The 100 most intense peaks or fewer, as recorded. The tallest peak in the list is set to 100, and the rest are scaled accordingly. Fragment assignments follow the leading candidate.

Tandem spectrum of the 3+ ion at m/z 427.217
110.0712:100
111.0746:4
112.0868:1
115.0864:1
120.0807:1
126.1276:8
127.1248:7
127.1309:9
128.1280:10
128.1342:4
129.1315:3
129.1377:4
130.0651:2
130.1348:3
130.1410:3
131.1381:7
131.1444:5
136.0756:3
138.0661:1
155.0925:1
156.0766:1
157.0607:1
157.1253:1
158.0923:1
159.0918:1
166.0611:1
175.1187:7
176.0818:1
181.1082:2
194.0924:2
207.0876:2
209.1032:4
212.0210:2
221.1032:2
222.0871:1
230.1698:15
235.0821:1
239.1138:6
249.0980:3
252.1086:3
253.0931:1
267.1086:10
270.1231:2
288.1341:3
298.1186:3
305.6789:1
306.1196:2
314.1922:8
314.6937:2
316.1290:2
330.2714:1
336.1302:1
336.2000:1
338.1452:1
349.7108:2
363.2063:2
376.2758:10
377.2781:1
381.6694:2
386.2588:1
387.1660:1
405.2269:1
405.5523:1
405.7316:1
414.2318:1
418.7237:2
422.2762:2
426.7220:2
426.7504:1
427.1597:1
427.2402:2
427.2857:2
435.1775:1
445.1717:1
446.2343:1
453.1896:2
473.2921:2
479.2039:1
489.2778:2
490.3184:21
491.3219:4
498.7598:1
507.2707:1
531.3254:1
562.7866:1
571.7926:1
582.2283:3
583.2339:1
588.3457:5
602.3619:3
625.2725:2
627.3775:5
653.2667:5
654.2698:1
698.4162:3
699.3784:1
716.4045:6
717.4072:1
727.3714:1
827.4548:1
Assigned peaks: {"376.2758": "y1 +K[TMT6plex]", "490.3184": "y2 +N", "627.3775": "y3 +H", "314.1922": "y3²⁺", "698.4162": "y4 +A", "349.7108": "y4²⁺", "827.4548": "y5 +E", "414.2318": "y5²⁺", "507.2707": "y6²⁺ +W", "571.7926": "y7²⁺ +E", "267.1086": "b2 +HE", "453.1896": "b3 +W", "582.2283": "b4 +E", "653.2667": "b5 +A", "473.2921": "y2-NH3", "305.6789": "y3-NH3²⁺", "405.2269": "y5-H2O²⁺", "498.7598": "y6-NH3²⁺", "562.7866": "y7-H2O²⁺", "249.0980": "b2-H2O", "435.1775": "b3-H2O", "239.1138": "a2", "625.2725": "a5", "181.1082": "internal AH-CO", "209.1032": "internal AH", "252.1086": "internal HN", "288.1341": "internal EW-CO", "298.1186": "internal EW-H2O", "316.1290": "internal EW", "338.1452": "internal EAH", "387.1660": "internal WEA", "427.1597": "internal EWE-H2O", "445.1717": "internal EWE", "110.0712": "Imm-H", "159.0918": "Imm-W", "230.1698": "cleaved tag", "126.1276": "tag reporter", "127.1248": "tag reporter", "127.1309": "tag reporter", "128.1280": "tag reporter", "128.1342": "tag reporter", "129.1315": "tag reporter", "129.1377": "tag reporter", "130.1348": "tag reporter", "130.1410": "tag reporter", "131.1381": "tag reporter", "131.1444": "tag reporter", "111.0746": "Imm-H 13C", "314.6937": "y3²⁺ 13C", "377.2781": "y1 13C", "405.7316": "y5-H2O²⁺ 13C", "491.3219": "y2 13C", "583.2339": "b4 13C", "654.2698": "b5 13C"}
Proposed sequence: HEWEAHNK[TMT6plex]
ID confidence: 99%
Modified residues: a TMT 6/10/11-plex tag on K8; Molecular formula: C54[13C]4H83N16[15N]O16; Share of listed intensity explained: 79%; Cleavages seen: 7 of 7; Protein match: Spectrin beta chain, non-erythrocytic 1 (Sptbn1, Q62261); Location: 2207-2214; Protein's organism: Mus musculus

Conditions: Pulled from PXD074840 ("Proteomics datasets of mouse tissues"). Material from Mus musculus was analysed. Experimental condition: strain: C57BL/6N; sex: male and female mixed in TMT set. The protease here was trypsin. Tandem mass spectra were obtained on Orbitrap Exploris 240 by means of HCD fragmentation.